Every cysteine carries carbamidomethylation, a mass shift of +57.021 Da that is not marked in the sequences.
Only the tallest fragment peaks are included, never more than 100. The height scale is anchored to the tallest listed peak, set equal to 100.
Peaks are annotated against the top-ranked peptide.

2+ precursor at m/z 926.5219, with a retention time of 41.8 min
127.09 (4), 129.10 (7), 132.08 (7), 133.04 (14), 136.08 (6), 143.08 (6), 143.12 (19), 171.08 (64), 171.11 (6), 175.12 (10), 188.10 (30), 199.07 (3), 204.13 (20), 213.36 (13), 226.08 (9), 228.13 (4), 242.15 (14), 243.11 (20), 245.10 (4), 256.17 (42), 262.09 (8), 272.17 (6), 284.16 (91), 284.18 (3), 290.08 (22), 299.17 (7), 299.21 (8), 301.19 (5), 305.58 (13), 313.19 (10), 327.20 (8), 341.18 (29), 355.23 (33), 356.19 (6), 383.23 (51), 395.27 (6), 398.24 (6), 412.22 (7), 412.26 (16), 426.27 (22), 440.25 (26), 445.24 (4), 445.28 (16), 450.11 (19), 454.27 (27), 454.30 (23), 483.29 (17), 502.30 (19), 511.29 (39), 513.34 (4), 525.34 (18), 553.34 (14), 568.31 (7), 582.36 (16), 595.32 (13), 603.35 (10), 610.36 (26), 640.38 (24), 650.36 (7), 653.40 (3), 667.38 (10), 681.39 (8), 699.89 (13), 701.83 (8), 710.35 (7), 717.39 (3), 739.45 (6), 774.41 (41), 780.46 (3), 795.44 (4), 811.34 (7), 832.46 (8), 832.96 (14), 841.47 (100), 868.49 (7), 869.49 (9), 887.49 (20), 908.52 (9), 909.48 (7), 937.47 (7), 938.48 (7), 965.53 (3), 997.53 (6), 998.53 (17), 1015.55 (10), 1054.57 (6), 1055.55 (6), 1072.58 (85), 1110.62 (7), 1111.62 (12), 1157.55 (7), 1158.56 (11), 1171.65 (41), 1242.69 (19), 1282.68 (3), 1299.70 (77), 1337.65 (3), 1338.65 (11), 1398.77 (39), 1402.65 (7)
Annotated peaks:
- y2, 204.13
- y4, 445.28
- y5, 502.30
- y6, 603.35
- y7, 717.39
- y8, 774.41
- y9, 887.49
- y10, 1015.55
- y11, 1072.58
- y12, 1171.65
- y13, 1242.69
- y14, 1299.70
- y14++, 650.36
- y15, 1398.77
- y15++, 699.89
- y18++, 841.47
- b2, 171.11
- b3, 284.16
- b4, 341.18
- b5, 454.27
- b6, 553.34
- b7, 610.36
- b8, 681.39
- b9, 780.46
- b11, 965.53
- y1-H2O, 129.10
- y9-H2O, 869.49
- y10-NH3, 998.53
- y11-H2O, 1054.57
- y11-NH3, 1055.55
- y14-NH3, 1282.68
- y18-H2O++, 832.46
- y18-NH3++, 832.96
- a2, 143.12
- a3, 256.17
- a4, 313.19
- a5, 426.27
- a6, 525.34
- a7, 582.36
- a8, 653.40
- int P(ox)G-CO, 143.08
- int P(ox)G, 171.08
- int VGA, 228.13
- int QI, 242.15
- int GQI, 299.17
- int GIVG, 327.20
- int AVGQ, 356.19
- int P(ox)GIV, 383.23
- int VGQI, 398.24
- int P(ox)GIVG, 440.25
- int P(ox)GIVGA, 511.29
Call: GIP(ox)GIVGAVGQIGNTGP(ox)KGK
Conf.: fair, 75%

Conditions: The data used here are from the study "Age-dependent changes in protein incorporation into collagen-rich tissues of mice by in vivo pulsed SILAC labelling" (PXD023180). The sample was sourced from Mus musculus. Conditions of this sample: treatment: pulsed SILAC heavy lysine diet. enzyme=trypsin. MS/MS fragmentation: HCD.